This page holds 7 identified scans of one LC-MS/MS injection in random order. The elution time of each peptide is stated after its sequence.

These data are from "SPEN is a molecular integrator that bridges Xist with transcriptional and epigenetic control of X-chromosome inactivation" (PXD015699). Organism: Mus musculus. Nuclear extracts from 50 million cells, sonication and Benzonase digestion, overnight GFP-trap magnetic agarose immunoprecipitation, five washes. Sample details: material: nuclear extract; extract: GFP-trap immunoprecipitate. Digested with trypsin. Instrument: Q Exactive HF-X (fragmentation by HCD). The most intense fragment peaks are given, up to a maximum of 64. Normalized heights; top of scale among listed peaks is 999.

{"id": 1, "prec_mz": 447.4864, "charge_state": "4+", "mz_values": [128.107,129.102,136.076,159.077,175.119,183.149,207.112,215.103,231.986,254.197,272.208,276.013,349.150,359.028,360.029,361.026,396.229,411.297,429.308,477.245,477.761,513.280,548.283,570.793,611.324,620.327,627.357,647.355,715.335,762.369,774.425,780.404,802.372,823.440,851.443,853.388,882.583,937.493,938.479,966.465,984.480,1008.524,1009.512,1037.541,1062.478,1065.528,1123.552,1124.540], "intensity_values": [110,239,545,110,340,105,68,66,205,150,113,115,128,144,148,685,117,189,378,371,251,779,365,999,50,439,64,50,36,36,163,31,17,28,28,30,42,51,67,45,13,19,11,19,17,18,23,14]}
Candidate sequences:
1) KANYAVDAYFREALR | 99%
Explained peaks:
136.076	Imm-Y
175.119	y(1)
215.103	int(VD)
349.150	int(ANY)
396.229	y(6) 2+
477.245	b(4)
477.761	y(7) 2+
513.280	y(8) 2+
548.283	b(5)
570.793	y(9) 2+
611.324	y(10)-H2O 2+
620.327	y(10) 2+
627.357	y(5)-NH3
647.355	b(6)
774.425	y(6)-NH3
937.493	y(7)-NH3
1008.524	y(8)-NH3
1123.552	y(9)-NH3
Retention time: 53.2 min

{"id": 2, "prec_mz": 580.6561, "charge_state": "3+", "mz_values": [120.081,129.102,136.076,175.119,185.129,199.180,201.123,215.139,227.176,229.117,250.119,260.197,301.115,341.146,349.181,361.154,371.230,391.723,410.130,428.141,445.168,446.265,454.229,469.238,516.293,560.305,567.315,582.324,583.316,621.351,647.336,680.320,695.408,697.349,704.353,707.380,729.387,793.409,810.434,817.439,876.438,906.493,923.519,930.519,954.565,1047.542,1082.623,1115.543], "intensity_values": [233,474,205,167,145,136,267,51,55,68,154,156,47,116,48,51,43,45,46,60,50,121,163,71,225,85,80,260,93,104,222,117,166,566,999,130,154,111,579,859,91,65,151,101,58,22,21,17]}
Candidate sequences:
1) DIKPENLLLGSNGELK | 99%
Explained peaks:
129.102	y(1)-H2O
199.180	int(LL-CO)
201.123	a(2)
227.176	int(LL)
229.117	b(2)
260.197	y(2)
301.115	int(NGE)
341.146	int(PEN)
349.181	b(6) 2+
371.230	y(3)-H2O
446.265	y(4)
454.229	int(PENL)
469.238	int(KPEN)
560.305	y(5)
567.315	int(PENLL)
582.324	b(11)-NH3 2+
583.316	b(5)
647.336	y(6)
680.320	b(6)-NH3
697.349	b(6)
704.353	y(7)
793.409	b(7)-NH3
810.434	b(7)
817.439	y(8)
906.493	b(8)-NH3
923.519	b(8)
930.519	y(9)
Retention time: 66.2 min

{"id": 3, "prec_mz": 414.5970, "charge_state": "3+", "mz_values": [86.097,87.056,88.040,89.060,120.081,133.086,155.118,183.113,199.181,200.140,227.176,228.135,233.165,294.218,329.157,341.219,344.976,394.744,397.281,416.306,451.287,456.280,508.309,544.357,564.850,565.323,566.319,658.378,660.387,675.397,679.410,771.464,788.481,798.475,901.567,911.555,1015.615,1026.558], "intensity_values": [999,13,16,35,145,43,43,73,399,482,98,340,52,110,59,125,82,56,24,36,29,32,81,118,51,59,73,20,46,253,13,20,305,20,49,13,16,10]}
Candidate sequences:
1) LLNILMQLRK | 99%
Explained peaks:
86.097	Imm-L/I
87.056	Imm-N
199.181	a(2)
200.140	y(3)-NH3 2+
227.176	b(2)
228.135	int(LN)
341.219	b(3)
394.744	y(6) 2+
451.287	y(7) 2+
508.309	y(8) 2+
544.357	y(4)
564.850	y(9) 2+
658.378	y(5)-NH3
675.397	y(5)
788.481	y(6)
901.567	y(7)
1015.615	y(8)
Retention time: 63.8 min

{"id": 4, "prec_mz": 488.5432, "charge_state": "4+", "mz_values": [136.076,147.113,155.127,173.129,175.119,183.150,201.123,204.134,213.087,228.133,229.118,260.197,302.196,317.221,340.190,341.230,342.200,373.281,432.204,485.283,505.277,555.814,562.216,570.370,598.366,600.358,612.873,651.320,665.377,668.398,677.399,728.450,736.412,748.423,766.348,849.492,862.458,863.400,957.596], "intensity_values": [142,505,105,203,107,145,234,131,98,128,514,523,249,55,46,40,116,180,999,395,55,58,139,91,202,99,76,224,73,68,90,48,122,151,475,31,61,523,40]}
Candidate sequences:
1) RAISGLEGPLTKKPWLGK | 99%
Explained peaks:
147.113	y(1)
204.134	y(2)
317.221	y(3)
341.230	b(3)
485.283	b(5)
570.370	a(6)
598.366	b(6)
600.358	y(5)
612.873	y(11) 2+
668.398	y(12)-H2O 2+
677.399	y(12) 2+
728.450	y(6)
957.596	y(8)
Retention time: 48.1 min

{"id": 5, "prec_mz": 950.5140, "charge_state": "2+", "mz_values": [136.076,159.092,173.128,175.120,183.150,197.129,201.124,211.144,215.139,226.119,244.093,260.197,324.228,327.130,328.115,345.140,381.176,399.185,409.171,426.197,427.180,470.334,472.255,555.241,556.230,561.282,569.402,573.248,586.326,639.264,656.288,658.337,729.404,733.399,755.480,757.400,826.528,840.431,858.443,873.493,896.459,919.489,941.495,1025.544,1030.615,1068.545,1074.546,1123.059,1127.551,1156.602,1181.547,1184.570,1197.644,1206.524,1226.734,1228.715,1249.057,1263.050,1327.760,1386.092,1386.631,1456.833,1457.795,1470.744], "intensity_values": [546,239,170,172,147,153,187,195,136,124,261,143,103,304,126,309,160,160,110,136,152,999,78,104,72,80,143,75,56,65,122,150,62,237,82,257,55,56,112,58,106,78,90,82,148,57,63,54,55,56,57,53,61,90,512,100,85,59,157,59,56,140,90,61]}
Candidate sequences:
1) QDTVETPVGFAWVPLLK | 99%
Explained peaks:
159.092	Imm-W
173.128	int(TV-CO)
183.150	int(PL-CO)
197.129	int(PV)
201.124	int(TV)
211.144	int(PL)
244.093	b(2)
260.197	y(2)
324.228	int(PLL)
327.130	b(3)-H2O
328.115	b(3)-NH3
345.140	b(3)
426.197	b(4)-H2O
427.180	b(4)-NH3
470.334	y(4)
472.255	int(PVGFA)
555.241	b(5)-H2O
556.230	b(5)-NH3
569.402	y(5)
573.248	b(5)
656.288	b(6)-H2O
658.337	int(PVGFAW)
755.480	y(6)
826.528	y(7)
941.495	precursor-H2O 2+
1030.615	y(9)
1127.551	b(11)-H2O
1226.734	y(11)
1327.760	y(12)
1456.833	y(13)
Retention time: 98.5 min

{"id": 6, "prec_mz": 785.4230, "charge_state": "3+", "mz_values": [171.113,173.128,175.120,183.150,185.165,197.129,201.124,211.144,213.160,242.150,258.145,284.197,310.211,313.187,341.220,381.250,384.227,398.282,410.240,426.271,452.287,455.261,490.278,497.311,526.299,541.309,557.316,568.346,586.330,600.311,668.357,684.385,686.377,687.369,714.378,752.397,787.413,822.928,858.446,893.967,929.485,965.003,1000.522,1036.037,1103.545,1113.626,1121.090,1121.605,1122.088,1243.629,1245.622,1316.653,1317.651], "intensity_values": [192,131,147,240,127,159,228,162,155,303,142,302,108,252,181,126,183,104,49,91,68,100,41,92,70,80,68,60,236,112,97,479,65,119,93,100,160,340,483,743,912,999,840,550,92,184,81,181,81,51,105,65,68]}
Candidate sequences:
1) LGLAAAAAAAAELYGRAEPPFAPR | 99%
Explained peaks:
171.113	b(2)
175.120	y(1)
242.150	int(GLA)
284.197	b(3)
313.187	int(GLAA)
426.271	b(5)
490.278	y(4)
497.311	b(6)
568.346	b(7)
684.385	y(6)
687.369	y(12) 2+
787.413	y(14) 2+
822.928	y(15) 2+
858.446	y(16) 2+
893.967	y(17) 2+
929.485	y(18) 2+
965.003	y(19) 2+
1000.522	y(20) 2+
1036.037	y(21) 2+
1121.090	y(23) 2+
1243.629	y(11)-NH3
Retention time: 87.0 min

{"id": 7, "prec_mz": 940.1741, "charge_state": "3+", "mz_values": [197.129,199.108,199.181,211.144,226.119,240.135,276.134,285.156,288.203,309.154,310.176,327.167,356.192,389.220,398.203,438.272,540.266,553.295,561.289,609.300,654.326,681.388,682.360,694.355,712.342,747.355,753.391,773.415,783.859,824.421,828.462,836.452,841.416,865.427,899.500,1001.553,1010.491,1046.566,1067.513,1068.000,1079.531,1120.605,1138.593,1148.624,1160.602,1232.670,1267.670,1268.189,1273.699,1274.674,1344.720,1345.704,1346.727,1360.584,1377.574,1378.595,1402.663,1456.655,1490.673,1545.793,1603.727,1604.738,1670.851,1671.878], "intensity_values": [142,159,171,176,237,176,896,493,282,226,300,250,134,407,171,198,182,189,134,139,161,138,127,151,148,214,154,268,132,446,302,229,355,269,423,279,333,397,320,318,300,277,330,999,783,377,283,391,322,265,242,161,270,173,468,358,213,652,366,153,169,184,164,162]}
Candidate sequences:
1) GNLANVIRYFPTQALNFAFKDKYK | 99%
Explained peaks:
285.156	b(3)
309.154	int(PTQ-H2O)
310.176	y(2)
327.167	int(PTQ)
356.192	b(4)
398.203	int(PTQA)
438.272	y(3)
553.295	y(4)
681.388	y(5)
773.415	b(14) 2+
828.462	y(6)
899.500	y(7)
1001.553	b(9)
1046.566	y(8)
1148.624	b(10)
1160.602	y(9)
1267.670	y(21) 2+
1273.699	y(10)
1344.720	y(11)
1346.727	b(12)
1545.793	b(14)
Retention time: 78.4 min